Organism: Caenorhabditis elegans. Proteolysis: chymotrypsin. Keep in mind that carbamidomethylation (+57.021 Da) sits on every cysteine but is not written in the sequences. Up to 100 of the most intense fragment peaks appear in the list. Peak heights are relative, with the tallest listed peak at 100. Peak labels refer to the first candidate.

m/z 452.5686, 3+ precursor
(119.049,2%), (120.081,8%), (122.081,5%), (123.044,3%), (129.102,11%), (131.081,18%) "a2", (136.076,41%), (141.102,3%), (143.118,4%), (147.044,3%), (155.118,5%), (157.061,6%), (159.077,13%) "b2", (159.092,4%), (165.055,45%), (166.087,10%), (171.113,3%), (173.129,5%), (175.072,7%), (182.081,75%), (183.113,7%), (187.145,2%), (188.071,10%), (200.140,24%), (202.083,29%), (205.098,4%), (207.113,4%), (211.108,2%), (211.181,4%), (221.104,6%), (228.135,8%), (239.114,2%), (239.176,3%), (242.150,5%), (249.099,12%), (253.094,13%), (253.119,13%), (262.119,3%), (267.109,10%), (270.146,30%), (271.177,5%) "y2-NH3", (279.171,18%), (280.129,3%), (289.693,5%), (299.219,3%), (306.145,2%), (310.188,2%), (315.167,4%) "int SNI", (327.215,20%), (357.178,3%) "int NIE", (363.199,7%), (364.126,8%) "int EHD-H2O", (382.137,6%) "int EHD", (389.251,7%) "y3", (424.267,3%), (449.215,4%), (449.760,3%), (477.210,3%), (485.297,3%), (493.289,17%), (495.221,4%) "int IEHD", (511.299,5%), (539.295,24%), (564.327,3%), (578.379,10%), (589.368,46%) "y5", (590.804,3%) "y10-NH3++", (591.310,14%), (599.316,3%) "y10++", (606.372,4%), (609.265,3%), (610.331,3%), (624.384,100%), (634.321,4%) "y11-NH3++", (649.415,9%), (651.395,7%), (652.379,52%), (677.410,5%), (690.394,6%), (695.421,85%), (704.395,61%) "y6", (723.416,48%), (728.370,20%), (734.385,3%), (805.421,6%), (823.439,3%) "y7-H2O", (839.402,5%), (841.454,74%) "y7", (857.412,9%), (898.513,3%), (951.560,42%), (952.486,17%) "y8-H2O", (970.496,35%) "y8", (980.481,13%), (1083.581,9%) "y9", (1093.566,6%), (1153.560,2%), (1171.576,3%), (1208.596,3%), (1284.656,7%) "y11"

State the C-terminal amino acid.
Leucine or isoleucine, L/I.

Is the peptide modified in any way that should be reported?
No modification to report.

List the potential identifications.
ASNIEHDISTRL, probability 0.99

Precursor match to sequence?
The expected m/z is 452.5686, making the error -0.1 ppm.